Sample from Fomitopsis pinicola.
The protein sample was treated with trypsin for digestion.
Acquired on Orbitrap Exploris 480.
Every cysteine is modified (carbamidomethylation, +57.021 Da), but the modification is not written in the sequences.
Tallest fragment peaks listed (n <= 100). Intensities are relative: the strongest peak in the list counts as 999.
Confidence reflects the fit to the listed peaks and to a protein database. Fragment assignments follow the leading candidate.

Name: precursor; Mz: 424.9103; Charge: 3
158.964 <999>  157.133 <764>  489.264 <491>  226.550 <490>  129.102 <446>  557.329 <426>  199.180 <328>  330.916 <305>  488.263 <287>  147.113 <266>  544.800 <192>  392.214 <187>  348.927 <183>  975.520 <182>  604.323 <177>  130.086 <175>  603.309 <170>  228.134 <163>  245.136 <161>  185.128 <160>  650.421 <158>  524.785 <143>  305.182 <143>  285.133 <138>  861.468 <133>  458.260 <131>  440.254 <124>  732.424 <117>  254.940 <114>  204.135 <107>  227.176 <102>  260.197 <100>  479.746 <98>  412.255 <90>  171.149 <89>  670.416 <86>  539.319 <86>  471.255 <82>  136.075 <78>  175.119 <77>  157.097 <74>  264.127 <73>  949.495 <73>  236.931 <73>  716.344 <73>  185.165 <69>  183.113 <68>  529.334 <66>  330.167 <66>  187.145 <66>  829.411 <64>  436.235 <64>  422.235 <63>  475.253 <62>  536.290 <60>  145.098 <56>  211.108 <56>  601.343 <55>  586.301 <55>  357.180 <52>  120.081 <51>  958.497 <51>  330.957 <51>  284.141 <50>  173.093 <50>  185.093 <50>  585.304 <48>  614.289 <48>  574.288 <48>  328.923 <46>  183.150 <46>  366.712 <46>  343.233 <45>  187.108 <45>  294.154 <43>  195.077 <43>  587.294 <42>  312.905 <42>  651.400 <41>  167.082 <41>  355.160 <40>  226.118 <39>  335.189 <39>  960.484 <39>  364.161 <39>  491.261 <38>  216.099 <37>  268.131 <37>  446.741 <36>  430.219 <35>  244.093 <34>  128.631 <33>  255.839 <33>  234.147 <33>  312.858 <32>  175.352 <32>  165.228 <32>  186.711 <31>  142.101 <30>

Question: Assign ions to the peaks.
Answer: 129.102 (y(1)-H2O), 130.086 (y(1)-NH3), 147.113 (y(1)), 187.108 (y(2)-NH3), 204.135 (y(2)), 245.136 (y(5) 2+), 305.182 (y(3)), 330.167 (int TID), 343.233 (b(3)), 392.214 (y(4)), 440.254 (b(4)-H2O), 458.260 (b(4)), 471.255 (y(5)-H2O), 489.264 (y(5)), 529.334 (a(5)), 539.319 (b(5)-H2O), 557.329 (b(5)), 585.304 (y(6)-H2O), 603.309 (y(6)), 670.416 (b(6))

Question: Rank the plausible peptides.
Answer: KTIDVINPSTGK
ID confidence: very strong, 99%

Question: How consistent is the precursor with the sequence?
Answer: Theory gives m/z 424.9101; the error is then +0.4 ppm.

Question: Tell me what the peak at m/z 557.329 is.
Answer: The peak at m/z 557.329 belongs to b(5), i.e. the first 5 residues (KTIDV), charge 1+.

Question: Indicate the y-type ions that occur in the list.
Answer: y1, y2, y3, y4, y5 and y6.

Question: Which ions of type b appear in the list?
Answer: b3, b4, b5 and b6.